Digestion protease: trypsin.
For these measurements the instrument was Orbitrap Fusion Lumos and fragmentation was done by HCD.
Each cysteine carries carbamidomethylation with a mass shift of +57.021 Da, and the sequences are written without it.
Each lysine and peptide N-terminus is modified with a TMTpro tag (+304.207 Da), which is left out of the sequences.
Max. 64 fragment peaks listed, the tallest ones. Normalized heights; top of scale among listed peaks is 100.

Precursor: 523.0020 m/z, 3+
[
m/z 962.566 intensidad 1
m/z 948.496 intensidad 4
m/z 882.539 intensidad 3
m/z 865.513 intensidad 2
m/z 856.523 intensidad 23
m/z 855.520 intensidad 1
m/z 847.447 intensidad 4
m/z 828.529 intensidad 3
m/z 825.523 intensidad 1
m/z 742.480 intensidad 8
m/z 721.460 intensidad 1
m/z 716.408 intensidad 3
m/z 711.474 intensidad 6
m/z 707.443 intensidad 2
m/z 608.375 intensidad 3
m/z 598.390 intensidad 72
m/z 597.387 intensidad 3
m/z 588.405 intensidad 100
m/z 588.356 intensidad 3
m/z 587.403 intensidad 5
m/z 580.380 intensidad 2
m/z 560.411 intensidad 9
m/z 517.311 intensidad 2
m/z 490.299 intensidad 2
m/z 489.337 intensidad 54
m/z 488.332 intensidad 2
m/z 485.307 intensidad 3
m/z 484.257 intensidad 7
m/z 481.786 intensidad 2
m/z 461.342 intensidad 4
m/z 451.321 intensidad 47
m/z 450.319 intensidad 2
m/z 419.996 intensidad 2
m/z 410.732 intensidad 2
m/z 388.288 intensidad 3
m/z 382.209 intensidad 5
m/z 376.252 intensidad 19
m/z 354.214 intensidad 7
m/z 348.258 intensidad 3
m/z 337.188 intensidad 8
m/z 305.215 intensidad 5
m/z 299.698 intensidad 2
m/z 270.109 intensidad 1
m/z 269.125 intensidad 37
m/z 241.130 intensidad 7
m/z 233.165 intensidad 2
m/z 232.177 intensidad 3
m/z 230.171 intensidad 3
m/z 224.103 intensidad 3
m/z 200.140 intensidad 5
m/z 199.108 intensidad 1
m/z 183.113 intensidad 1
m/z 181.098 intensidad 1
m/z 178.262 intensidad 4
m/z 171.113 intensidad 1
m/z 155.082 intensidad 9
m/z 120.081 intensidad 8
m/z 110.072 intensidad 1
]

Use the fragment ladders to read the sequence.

In neutral form, the 3+ precursor at m/z 523.0020 has a mass of 1565.984 Da.

Starting from water plus a proton (19.018), the y series reads from the C-terminus:
y1 451.321: +432.303 = K(+304.21)
y2 598.390: +147.069 = F
y3 711.474: +113.084 = L/I
y4 825.523: +114.049 = N
y5 882.539: +57.016 = G
How far from the last y ion to MH+? 684.45 = a gap that this step does not resolve

b series, read from the N-terminus, starting from a proton (1.007):
b1 376.252: +375.245 = A with the terminal +304.21
b2 489.337: +113.085 = L/I
b3 588.405: +99.068 = V
b5 742.480: +154.075 = a gap, perhaps G + P
b6 856.523: +114.043 = N
Remaining mass between the last b ion and MH+ - H2O: 692.46 = a gap that this step does not resolve

Across the two ladders, b 588.405 to the complement of y 882.539: 97.05 = P

The matching peptide is ALVPGNIFK; 1565.979 Da is its calculated mass. The mass differences alone cannot distinguish L from I.

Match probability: 0.99
Peak labels: 120.081 -> imm F, 155.082 -> internal PG, 269.125 -> internal PGN, 299.698 -> y2++, 305.215 -> whole tag, 348.258 -> a1+, 376.252 -> b1+, 382.209 -> internal PGNI, 451.321 -> y1+, 461.342 -> a2+, 481.786 -> y6-NH3++, 489.337 -> b2+, 490.299 -> y6++, 560.411 -> a3+, 580.380 -> y2-H2O+, 588.405 -> b3+, 598.390 -> y2+, 711.474 -> y3+, 742.480 -> b5+, 825.523 -> y4+, 828.529 -> a6+, 856.523 -> b6+, 865.513 -> y5-NH3+, 882.539 -> y5+, 962.566 -> y6-NH3+